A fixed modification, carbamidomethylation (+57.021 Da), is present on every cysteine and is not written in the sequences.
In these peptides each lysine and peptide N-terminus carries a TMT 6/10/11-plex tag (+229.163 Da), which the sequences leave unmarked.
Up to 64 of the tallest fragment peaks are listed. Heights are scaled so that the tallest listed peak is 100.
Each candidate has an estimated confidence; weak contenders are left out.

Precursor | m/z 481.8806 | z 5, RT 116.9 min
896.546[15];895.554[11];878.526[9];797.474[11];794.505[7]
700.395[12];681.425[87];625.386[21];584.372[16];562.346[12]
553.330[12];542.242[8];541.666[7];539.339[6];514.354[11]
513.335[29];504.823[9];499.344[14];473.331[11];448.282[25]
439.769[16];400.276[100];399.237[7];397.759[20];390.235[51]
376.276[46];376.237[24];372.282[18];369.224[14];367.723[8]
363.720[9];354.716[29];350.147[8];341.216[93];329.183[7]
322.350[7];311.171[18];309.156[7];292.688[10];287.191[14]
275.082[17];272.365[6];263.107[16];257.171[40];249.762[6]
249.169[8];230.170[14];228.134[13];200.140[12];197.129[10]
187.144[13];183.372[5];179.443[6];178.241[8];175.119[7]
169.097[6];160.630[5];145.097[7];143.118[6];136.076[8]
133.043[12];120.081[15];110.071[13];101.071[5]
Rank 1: GLPQTAVCNLNITLPAHK
ID confidence: 99%
Other contenders: none in contention
Modified residues: only the fixed ones; Elemental formula: C101[13C]8H183N27[15N]2O29S; Matched intensity: 66%; Bonds covered: 12 of 17; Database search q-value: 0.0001; Order taken from the database: P3-Q4, T5-A6, C8-N11
Interpreted peaks: 400.28 b2; 341.22 y4²⁺; 681.43 y4; 376.28 y1; 257.17 y2²⁺; 513.34 y2; 448.28 y6²⁺; 625.39 b4; 397.76 y5²⁺; 311.17 int(NIT-H2O); 372.28 a2; 275.08 int(CN); 584.37 y3; 439.77 y6-NH3²⁺; 896.55 b7; 287.19 b1; 230.17 tag ion; 228.13 int(NL); 110.07 imm(H); 133.04 imm(C(cam)); 200.14 int(NL-CO); 553.33 y8-NH3²⁺; 797.47 b6; 895.55 y6; 292.69 y3²⁺; 504.82 y7²⁺; 878.53 b7-H2O; 794.51 y5; 329.18 int(NIT); 169.10 int(PA); 101.07 imm(Q)

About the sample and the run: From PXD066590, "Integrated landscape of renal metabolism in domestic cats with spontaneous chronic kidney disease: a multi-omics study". Sample organism: Felis catus. Sample details: material: kidney medulla. Digestion was done with trypsin. Instrument | Orbitrap Fusion Lumos.